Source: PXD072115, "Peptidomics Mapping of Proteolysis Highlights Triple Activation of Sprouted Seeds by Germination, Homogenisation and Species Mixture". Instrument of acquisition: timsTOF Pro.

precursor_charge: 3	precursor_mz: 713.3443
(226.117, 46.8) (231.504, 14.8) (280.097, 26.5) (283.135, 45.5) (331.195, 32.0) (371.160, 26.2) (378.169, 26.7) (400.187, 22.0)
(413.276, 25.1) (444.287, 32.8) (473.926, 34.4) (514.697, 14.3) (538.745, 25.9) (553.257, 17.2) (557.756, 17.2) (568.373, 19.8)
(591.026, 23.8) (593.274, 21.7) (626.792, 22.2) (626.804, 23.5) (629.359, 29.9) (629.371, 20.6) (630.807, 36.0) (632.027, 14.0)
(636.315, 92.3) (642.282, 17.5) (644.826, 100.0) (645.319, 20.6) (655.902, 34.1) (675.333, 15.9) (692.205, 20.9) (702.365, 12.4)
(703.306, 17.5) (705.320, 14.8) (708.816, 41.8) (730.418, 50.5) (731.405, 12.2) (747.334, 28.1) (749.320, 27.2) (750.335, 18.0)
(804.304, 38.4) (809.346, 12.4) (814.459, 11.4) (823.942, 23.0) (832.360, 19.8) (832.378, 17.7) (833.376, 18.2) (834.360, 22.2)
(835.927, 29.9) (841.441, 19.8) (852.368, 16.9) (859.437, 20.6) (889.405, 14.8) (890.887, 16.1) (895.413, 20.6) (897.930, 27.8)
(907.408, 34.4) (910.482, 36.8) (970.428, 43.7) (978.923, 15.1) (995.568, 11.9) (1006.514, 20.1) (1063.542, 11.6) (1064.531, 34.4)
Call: EQAKDMFPQGFETANLPSK
Probability correct: 99%
Modified residues: none
Formula: C94H144N24O31S
Theoretical neutral mass: 2137.0150 Da
Bonds covered: 9 of 18
Neutral mass: 2137.011 Da
Termini: one end was not made by the enzyme
Stretches of unproven order: E1-M6, P8-Q9, A14-N15, P17-K19
Peak labels: 331.195 (y3), 444.287 (y4), 557.756 (b10-H2O²⁺), 629.359 (y6), 636.315 (y12-NH3²⁺), 644.826 (y12²⁺), 703.306 (b6), 730.418 (y7), 832.360 (b7-H2O), 832.378 (y15-H2O²⁺), 841.441 (y8-H2O), 859.437 (y8), 895.413 (b16-H2O²⁺), 1006.514 (y9), 1063.542 (y10)